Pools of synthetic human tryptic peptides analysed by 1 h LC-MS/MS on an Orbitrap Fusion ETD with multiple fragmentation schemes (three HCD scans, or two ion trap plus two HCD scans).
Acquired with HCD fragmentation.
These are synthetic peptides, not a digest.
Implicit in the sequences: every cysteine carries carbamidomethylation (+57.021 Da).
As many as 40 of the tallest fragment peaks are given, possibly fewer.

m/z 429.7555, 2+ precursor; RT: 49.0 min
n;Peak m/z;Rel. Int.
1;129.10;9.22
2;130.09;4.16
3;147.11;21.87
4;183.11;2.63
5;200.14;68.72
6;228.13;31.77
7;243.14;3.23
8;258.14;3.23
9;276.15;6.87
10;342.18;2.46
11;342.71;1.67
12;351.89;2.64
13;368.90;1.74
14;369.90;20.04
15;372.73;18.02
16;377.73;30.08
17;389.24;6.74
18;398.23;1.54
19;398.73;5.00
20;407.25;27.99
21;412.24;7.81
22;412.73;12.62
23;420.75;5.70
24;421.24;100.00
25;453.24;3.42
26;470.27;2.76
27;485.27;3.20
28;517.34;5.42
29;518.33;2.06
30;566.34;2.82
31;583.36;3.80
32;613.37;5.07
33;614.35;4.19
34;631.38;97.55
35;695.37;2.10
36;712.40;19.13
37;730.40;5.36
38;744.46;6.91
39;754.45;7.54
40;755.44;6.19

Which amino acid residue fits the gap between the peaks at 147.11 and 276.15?
The match is glutamate (E): gap 129.04, residue mass 129.04.

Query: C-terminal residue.
K = lysine.

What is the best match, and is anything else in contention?
1. NINKLEK - 0.99

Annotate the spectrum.
| m/z | ion |
|---|---|
| 421.24 | precursor-NH3(2+) |
| 631.38 | y5 |
| 200.14 | a2 |
| 228.13 | b2 |
| 147.11 | y1 |
| 712.40 | b6 |
| 372.73 | y6(2+) |
| 129.10 | y1-H2O |
| 744.46 | y6 |
| 276.15 | y2 |
| 389.24 | y3 |
| 420.75 | precursor-H2O(2+) |
| 517.34 | y4 |
| 613.37 | y5-H2O |
| 614.35 | y5-NH3 |
| 130.09 | y1-NH3 |
| 583.36 | b5 |
| 453.24 | b4-NH3 |
| 258.14 | y2-H2O |
| 243.14 | internal NK |
| 485.27 | internal NKLE |
| 470.27 | b4 |
| 342.18 | b3 |
| 695.37 | b6-NH3 |

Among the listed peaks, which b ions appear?
b2, b3, b4, b5 and b6.

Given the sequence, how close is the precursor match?
The computed m/z is 429.7558; the error is therefore -0.7 ppm.

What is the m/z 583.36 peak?
Identity of m/z 583.36: b5 - the first 5 residues (NINKL), charge 1+.

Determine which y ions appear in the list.
y1, y2, y3, y4, y5 and y6.